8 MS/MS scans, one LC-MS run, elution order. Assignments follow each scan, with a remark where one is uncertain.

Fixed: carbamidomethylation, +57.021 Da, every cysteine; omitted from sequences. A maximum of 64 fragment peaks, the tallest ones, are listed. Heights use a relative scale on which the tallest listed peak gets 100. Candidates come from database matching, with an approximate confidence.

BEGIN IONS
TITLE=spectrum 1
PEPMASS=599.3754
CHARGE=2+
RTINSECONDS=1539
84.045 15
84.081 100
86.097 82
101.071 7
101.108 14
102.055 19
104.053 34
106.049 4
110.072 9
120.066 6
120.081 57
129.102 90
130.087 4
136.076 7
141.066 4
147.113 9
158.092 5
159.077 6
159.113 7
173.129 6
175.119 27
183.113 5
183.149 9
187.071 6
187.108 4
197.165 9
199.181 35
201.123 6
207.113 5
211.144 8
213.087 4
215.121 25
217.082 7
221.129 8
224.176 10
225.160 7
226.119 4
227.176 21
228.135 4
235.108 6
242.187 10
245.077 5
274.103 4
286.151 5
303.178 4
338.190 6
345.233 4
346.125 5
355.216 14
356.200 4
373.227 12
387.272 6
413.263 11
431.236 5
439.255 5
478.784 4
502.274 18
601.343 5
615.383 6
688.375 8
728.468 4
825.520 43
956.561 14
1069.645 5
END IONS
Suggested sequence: KLMPIVEIVR, probability 0.99
Modified residues: none
Calculated monoisotopic mass: 1196.7315 Da
Observed mass: 1196.736 Da
Stretches of unproven order: V6-E7, I8-V9
Annotated peaks: 84.045 (immonium E-18); 84.081 (immonium K-17); 86.097 (immonium L/I); 101.108 (a1); 102.055 (immonium E); 104.053 (immonium M); 158.092 (y1-17); 175.119 (y1); 224.176 (b2-18); 225.160 (b2-17); 242.187 (b2); 345.233 (a3); 355.216 (b3-18); 356.200 (b3-17); 373.227 (b3); 387.272 (y3); 413.263 (y7(2+)); 439.255 (int. PIVE); 478.784 (y8(2+)); 615.383 (y5); 728.468 (y6); 825.520 (y7); 956.561 (y8); 1069.645 (y9)

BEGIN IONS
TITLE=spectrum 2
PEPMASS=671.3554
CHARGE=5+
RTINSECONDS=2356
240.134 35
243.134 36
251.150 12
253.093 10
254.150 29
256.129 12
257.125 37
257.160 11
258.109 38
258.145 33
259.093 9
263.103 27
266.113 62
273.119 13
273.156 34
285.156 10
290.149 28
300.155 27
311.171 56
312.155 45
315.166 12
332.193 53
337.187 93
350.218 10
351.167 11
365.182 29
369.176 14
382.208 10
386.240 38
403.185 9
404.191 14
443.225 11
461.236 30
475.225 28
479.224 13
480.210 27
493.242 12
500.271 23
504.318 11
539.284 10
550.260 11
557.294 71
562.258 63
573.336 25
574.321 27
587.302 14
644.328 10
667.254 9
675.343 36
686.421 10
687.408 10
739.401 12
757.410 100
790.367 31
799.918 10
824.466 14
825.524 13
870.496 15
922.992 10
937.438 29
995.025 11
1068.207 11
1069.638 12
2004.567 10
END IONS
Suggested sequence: SLKEELGIEGPVNAAFVCAGHHIVHIIQ(+0.98)GQK, probability 0.85
Modified residues: deamidation on Q28
Calculated monoisotopic mass: 3351.7398 Da
Observed mass: 3351.741 Da
Stretches of unproven order: S1-E5, L6-G7, G10-A15, F16-V17, C18-V24, G29-K31
Annotated peaks: 254.150 (int. GPV); 257.125 (int. NAA); 257.160 (y2-18); 258.145 (y2-17); 285.156 (int. VNA); 290.149 (int. AAF); 300.155 (int. ELG); 311.171 (int. PVN); 315.166 (y3-17); 332.193 (y3); 350.218 (int. HIV); 382.208 (int. PVNA); 403.185 (int. AGHH); 404.191 (int. NAAF); 443.225 (y4-18); 461.236 (y4); 500.271 (b9(2+)); 557.294 (y5-17); 574.321 (y5); 587.302 (b5); 687.408 (y6); 739.401 (b7-18); 757.410 (b7); 799.918 (y14(2+)); 824.466 (y7); 870.496 (b8); 922.992 (y16(2+))

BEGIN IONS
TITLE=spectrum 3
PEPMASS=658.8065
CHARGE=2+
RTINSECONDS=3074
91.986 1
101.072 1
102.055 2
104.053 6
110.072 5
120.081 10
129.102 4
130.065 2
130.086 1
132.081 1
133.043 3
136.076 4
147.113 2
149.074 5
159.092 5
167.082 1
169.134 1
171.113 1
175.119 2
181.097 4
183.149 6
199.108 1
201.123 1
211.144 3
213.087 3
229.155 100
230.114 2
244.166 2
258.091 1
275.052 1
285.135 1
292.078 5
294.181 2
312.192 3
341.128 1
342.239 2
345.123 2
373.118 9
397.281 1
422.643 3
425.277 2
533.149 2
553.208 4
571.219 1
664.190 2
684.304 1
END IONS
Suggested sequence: MCPDCPTLLPL, probability 0.65
Observed mass: 1315.598 Da
Annotated peaks: 104.053 (immonium M); 133.043 (immonium C(cam)); 171.113 (int. PT-28); 181.097 (int. PT-18); 199.108 (int. PT); 211.144 (y2-18); 213.087 (int. PD); 229.155 (y2); 258.091 (int. CP); 292.078 (b2); 294.181 (int. PTL-18); 312.192 (int. PTL); 342.239 (y3); 373.118 (int. CPD); 425.277 (int. PTLL); 533.149 (int. CPDC); 571.219 (int. PDCPT); 664.190 (b5); 684.304 (int. PDCPTL)

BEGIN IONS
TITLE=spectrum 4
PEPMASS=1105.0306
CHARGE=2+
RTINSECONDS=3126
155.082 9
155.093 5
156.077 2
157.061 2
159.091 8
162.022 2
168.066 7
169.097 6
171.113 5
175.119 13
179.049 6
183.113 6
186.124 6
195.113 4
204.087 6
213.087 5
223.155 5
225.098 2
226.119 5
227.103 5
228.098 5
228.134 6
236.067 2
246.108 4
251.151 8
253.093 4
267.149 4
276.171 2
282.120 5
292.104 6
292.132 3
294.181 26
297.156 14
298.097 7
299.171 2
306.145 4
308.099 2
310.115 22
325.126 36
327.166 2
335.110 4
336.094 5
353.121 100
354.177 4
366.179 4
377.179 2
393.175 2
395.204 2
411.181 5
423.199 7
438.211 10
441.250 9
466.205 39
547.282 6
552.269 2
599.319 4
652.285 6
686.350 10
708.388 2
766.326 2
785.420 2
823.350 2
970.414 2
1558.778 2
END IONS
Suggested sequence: (+43.01)-GDHLWNGFTGPAQVSSAFFK, probability 0.85
Modified residues: carbamylation on the N-terminus
Calculated monoisotopic mass: 2208.0389 Da
Observed mass: 2208.047 Da
Stretches of unproven order: G1-H3, T9-Q13, S16-A17, F19-K20
Annotated peaks: 155.082 (int. GP); 159.091 (immonium W); 169.097 (int. PA); 223.155 (int. HL-28); 225.098 (int. DH-28); 226.119 (int. GPA); 228.098 (int. SSA-18); 228.134 (int. QV); 246.108 (int. SSA); 251.151 (int. HL); 253.093 (int. DH); 276.171 (y2-18); 294.181 (y2); 297.156 (int. PAQ); 299.171 (int. AQV); 306.145 (int. GFT); 325.126 (a3); 327.166 (int. TGPA); 335.110 (b3-18); 353.121 (b3); 354.177 (int. GPAQ); 366.179 (int. DHL); 393.175 (int. SSAF); 438.211 (a4); 441.250 (y3); 466.205 (b4); 599.319 (y5); 652.285 (b5); 686.350 (y6); 766.326 (b6); 785.420 (y7); 823.350 (b7); 970.414 (b8)

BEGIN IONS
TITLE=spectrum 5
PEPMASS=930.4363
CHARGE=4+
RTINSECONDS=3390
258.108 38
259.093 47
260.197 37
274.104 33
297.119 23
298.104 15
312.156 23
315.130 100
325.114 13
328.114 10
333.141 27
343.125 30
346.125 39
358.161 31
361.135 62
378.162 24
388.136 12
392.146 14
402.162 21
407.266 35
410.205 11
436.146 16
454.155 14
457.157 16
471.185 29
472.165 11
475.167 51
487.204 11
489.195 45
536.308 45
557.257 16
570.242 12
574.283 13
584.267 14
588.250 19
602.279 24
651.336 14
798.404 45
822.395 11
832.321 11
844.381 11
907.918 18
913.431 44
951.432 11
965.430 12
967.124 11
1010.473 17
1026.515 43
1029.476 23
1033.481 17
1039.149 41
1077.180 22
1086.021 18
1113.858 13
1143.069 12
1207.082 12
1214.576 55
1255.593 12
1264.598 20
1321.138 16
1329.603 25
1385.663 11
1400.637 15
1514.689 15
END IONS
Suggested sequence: SSGEQISEEEIDELLKDGDKNADGMLDFDEFLK selected as M+2, probability 0.99
Modified residues: none
Calculated monoisotopic mass: 3715.6935 Da
Observed mass: 3717.716 Da (M+2 peak)
Stretches of unproven order: S1-E4, S7-E8, E13-L14, G18-K20, G24-M25, L32-K33
Annotated peaks: 258.108 (int. EQ); 259.093 (int. EE); 260.197 (y2); 274.104 (int. SGE); 297.119 (int. GEQ-18); 315.130 (int. GEQ); 328.114 (int. SEE-18); 333.141 (a4); 343.125 (b4-18); 346.125 (int. SEE); 358.161 (int. EID); 361.135 (b4); 388.136 (int. EEE); 392.146 (int. FDE); 402.162 (int. SGEQ); 407.266 (y3); 471.185 (b5-18); 472.165 (b5-17); 475.167 (int. SEEE); 487.204 (int. EEID); 489.195 (b5); 536.308 (y4); 574.283 (a6); 584.267 (b6-18); 602.279 (b6); 651.336 (y5); 798.404 (y6); 907.918 (y16(2+)); 913.431 (y7); 965.430 (y17(2+)); 967.124 (y25(3+)); 1026.515 (y8); 1029.476 (y18(2+)); 1039.149 (y27(3+)); 1086.021 (y19(2+)); 1207.082 (y21(2+)); 1214.576 (y10); 1255.593 (y22-18(2+)); 1264.598 (y22(2+)); 1321.138 (y23(2+)); 1329.603 (y11); 1385.663 (y24(2+)); 1400.637 (y12); 1514.689 (y13)

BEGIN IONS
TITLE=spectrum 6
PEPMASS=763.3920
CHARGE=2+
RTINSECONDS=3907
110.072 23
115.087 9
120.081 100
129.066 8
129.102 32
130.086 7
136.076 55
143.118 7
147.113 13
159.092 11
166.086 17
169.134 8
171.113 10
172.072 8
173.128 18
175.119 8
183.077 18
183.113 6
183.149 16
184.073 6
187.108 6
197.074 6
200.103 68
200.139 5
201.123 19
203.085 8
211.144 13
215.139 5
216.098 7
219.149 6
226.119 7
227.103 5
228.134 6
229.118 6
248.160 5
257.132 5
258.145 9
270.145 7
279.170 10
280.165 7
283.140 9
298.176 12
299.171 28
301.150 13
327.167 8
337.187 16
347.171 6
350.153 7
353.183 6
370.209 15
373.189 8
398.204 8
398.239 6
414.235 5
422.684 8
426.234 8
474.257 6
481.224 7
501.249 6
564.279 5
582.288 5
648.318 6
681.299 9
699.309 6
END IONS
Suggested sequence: AQVAMFPLSGASSLF, probability 0.99
Modified residues: none
Calculated monoisotopic mass: 1524.7647 Da
Observed mass: 1524.769 Da
Stretches of unproven order: A1-Q2, P7-S13
Annotated peaks: 120.081 (immonium F); 166.086 (y1); 183.077 (b2-17); 200.103 (b2); 216.098 (int. SGA); 258.145 (int. LSG); 279.170 (y2); 280.165 (int. PLS-18); 298.176 (int. PLS); 299.171 (b3); 350.153 (int. AMF); 353.183 (b4-17); 370.209 (b4); 426.234 (int. PLSGA); 501.249 (b5); 648.318 (b6)

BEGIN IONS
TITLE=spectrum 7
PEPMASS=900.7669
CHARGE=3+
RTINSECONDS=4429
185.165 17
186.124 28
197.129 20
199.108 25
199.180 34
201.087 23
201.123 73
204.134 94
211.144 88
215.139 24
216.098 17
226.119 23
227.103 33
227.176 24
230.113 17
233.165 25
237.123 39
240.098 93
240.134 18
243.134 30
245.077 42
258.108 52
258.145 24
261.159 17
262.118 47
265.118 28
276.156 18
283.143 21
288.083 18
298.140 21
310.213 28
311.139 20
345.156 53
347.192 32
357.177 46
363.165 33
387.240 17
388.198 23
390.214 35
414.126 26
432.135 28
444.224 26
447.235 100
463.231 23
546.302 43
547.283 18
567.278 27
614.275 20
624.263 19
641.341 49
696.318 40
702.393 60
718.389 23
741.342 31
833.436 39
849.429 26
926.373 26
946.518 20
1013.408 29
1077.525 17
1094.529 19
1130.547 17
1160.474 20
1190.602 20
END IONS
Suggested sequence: GDDGSPLVTYYGTTYFLM(+15.99)GVVGWGK selected as M+1, probability 0.90
Modified residues: oxidation on M18
Calculated monoisotopic mass: 2698.2625 Da
Observed mass: 2699.279 Da (M+1 peak)
Stretches of unproven order: G1-D3, G4-S5, P6-V8, T9-L17, G19-V20, G24-K25
Annotated peaks: 186.124 (y2-18); 204.134 (y2); 288.083 (b3); 310.213 (int. PLV); 390.214 (y3); 414.126 (b5-18); 432.135 (b5); 447.235 (y4); 546.302 (y5); 624.263 (b7-18); 702.393 (y7); 741.342 (b8); 849.429 (y8); 1077.525 (y19-17(2+))

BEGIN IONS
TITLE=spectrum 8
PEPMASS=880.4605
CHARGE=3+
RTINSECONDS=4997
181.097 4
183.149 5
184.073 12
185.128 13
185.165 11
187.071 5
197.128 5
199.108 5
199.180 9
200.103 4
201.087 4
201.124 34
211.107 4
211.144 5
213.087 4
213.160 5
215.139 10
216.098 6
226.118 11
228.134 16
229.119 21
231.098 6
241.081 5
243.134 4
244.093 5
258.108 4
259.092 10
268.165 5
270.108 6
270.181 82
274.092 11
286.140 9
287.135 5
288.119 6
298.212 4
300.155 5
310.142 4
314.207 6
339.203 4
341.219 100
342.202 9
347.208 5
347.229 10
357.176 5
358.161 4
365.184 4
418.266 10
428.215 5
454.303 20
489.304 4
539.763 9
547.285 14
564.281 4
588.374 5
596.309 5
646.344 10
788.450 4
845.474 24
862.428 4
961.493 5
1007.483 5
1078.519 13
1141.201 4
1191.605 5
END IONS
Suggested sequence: GPGTSFEFALAIVEELMGAEVAATVK selected as M+2, probability 0.90
Modified residues: none
Calculated monoisotopic mass: 2636.3408 Da
Observed mass: 2638.360 Da (M+2 peak)
Stretches of unproven order: G1-L10, V13-M17, A19-E20, T24-K26
Annotated peaks: 201.124 (y4-17(2+)); 347.229 (y3); 418.266 (y4); 489.304 (y5); 588.374 (y6); 788.450 (y8); 845.474 (y9); 1007.483 (b10); 1078.519 (b11); 1191.605 (b12)

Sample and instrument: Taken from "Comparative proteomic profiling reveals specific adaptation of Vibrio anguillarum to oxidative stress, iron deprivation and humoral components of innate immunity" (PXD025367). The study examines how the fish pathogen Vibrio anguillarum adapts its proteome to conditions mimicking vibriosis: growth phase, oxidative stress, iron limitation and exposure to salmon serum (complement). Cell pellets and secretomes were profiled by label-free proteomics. The sample: organism: Vibrio anguillarum. Protease used: trypsin. Run on Q Exactive, fragmented with HCD.